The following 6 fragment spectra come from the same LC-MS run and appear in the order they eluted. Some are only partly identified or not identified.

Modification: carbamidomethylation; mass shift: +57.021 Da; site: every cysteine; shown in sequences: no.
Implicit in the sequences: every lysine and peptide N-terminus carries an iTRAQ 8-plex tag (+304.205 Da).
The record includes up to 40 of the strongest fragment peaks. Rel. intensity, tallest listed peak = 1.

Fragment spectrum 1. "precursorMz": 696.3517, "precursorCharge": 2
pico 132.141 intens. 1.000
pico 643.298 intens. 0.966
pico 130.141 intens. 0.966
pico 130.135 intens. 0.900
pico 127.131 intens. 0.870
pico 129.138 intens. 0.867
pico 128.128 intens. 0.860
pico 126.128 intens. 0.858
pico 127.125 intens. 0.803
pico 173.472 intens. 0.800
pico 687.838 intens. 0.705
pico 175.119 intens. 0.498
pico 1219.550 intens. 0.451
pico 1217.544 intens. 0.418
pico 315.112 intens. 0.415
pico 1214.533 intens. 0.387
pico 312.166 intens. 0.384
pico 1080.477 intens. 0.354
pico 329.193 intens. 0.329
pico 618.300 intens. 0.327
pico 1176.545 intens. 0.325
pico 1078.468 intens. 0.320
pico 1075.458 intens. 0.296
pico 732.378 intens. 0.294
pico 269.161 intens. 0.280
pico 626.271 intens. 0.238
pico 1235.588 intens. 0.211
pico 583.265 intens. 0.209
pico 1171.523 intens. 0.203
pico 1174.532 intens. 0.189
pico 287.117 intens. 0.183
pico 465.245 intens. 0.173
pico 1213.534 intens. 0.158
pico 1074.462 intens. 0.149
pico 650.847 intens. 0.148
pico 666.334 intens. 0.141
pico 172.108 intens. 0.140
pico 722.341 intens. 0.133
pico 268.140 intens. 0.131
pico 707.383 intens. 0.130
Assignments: 175.119 y1, 329.193 y3, 643.298 y6, 465.245 b1, 312.166 y3-NH3, 626.271 y6-NH3, 732.378 b3-NH3, 687.838 p-NH3(2+), 315.112 int PGC
ID: CQRPGCPGR
Assignment confidence: 90%
Molecular formula: C48[13C]7H94N21[15N]O16S2; Mass error: +1.7 ppm; Explained intensity: 23%; Cleavages seen: 4 of 8

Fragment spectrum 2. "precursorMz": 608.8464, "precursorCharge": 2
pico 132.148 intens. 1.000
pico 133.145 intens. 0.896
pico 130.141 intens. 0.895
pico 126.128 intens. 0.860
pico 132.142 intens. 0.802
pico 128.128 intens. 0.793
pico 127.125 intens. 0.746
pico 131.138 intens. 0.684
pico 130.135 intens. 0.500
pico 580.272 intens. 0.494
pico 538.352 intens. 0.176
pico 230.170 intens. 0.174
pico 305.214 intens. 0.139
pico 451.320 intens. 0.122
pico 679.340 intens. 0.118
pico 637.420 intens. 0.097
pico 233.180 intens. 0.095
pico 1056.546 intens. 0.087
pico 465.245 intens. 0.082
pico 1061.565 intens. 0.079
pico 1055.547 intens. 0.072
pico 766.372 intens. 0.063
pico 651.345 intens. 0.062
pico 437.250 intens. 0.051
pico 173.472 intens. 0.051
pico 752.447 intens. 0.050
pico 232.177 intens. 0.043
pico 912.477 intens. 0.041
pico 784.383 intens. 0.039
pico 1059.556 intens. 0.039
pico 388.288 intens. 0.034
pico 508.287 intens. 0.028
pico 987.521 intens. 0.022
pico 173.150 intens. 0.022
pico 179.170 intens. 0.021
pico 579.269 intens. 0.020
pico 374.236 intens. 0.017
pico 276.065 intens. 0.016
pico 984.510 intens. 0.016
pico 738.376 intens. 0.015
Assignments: none made
ID: none found

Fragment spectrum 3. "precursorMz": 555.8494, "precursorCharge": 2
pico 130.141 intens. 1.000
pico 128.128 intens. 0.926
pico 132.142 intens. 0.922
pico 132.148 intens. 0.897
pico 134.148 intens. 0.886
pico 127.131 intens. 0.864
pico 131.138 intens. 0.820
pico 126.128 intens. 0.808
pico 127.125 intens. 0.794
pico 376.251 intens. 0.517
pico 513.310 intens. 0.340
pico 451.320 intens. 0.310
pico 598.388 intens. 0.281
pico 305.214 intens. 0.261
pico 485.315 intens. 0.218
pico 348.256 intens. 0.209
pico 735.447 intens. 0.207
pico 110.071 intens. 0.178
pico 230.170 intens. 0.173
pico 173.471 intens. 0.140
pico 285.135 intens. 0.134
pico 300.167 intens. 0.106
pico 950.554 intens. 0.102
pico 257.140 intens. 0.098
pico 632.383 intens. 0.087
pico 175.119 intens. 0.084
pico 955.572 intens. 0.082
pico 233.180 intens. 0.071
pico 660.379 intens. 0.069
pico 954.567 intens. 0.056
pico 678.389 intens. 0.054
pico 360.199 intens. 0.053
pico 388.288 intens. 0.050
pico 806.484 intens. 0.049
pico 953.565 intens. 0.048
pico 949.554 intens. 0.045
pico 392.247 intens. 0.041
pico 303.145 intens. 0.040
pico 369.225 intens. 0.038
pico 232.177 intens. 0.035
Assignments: none made
ID: no reliable match

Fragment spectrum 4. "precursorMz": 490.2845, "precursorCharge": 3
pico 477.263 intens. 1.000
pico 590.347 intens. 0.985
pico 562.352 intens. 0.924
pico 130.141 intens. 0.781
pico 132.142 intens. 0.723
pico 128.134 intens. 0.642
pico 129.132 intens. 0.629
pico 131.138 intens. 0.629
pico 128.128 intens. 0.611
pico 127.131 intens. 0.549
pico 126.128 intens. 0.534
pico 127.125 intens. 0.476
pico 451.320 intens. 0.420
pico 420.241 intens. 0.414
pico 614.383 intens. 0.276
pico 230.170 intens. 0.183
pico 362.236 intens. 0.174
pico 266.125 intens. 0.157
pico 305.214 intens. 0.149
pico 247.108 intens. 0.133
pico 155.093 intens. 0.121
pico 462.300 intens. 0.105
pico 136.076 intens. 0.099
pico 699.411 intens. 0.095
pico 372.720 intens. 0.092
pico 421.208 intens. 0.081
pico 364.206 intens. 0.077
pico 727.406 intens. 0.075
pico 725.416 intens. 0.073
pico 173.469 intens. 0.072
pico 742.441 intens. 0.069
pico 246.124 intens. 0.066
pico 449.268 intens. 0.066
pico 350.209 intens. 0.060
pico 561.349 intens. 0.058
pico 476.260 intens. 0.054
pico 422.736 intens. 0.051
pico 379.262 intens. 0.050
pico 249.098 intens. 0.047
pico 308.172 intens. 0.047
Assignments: 451.320 y1, 614.383 y2, 742.441 y3, 420.241 b1, 477.263 b2, 590.347 b3, 727.406 b4, 364.206 b4(2+), 725.416 y3-NH3, 449.268 a2, 562.352 a3, 699.411 a4, 308.172 int GLH, 136.076 immonium Y, 305.214 intact tag
ID: DGLHQYK
Assignment confidence: 95%
Molecular formula: C52[13C]14H105N17[15N]2O18; Mass error: +1.5 ppm; Explained intensity: 40%; Cleavages seen: 6 of 6

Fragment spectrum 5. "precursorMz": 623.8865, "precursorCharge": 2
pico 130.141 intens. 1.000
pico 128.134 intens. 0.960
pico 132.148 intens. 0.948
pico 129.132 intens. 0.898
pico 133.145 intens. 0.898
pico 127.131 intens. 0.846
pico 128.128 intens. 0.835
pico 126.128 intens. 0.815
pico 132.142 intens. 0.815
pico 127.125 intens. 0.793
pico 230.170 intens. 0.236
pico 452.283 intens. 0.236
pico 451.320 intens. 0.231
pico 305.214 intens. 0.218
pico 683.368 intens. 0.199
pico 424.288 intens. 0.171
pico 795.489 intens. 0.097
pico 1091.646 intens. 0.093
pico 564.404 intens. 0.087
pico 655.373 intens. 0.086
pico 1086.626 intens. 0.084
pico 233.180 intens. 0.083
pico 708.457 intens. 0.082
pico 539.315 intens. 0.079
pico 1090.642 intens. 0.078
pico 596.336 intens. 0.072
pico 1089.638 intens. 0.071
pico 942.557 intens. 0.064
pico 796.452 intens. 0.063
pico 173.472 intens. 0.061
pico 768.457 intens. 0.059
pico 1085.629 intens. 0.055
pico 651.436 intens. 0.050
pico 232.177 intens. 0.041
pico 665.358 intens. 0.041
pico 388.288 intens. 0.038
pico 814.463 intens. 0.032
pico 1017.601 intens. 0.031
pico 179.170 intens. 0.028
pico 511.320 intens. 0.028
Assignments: none made
ID: unassigned

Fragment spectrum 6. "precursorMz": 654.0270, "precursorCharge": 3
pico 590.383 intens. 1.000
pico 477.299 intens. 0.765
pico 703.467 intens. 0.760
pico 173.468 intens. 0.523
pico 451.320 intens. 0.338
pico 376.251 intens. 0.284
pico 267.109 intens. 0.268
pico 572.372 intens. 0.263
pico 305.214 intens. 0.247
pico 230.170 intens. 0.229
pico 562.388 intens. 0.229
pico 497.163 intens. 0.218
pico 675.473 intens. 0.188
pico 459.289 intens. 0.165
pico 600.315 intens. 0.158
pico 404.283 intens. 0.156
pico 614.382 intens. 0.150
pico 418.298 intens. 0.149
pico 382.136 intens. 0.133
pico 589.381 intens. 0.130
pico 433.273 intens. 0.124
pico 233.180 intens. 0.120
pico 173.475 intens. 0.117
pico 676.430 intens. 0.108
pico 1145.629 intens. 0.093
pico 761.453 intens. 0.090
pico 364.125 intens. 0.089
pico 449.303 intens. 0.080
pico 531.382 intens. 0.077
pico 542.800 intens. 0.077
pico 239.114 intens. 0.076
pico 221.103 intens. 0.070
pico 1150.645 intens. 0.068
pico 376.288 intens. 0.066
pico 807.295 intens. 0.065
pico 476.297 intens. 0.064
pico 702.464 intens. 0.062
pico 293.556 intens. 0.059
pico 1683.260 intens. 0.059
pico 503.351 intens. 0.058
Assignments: 451.320 y1, 614.382 y2, 761.453 y3, 376.251 b1, 477.299 b2, 590.383 b3, 703.467 b4, 542.800 b7(2+), 600.315 b8(2+), 459.289 b2-H2O, 572.372 b3-H2O, 449.303 a2, 562.388 a3, 675.473 a4, 239.114 int HE-CO, 267.109 int HE, 364.125 int HED-H2O, 382.136 int HED, 497.163 int HEDD, 305.214 intact tag
ID: ATLIHEDDFYK
Assignment confidence: 99%
Molecular formula: C76[13C]14H138N20[15N]2O26; Mass error: +1.5 ppm; Explained intensity: 70%; Cleavages seen: 8 of 10

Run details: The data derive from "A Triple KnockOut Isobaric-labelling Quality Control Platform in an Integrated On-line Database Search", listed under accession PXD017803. Sample origin: Saccharomyces cerevisiae. The study presents a quality control platform for isobaric-tag (TMTpro) quantification built on a Triple Knock-Out yeast digest standard, in which knockout channels reveal ratio compression from ion interference. Labelled standard digests are acquired with different acquisition methods to compare interference and instrument performance. Proteins were cut into peptides with trypsin. Fragment ions were generated by HCD.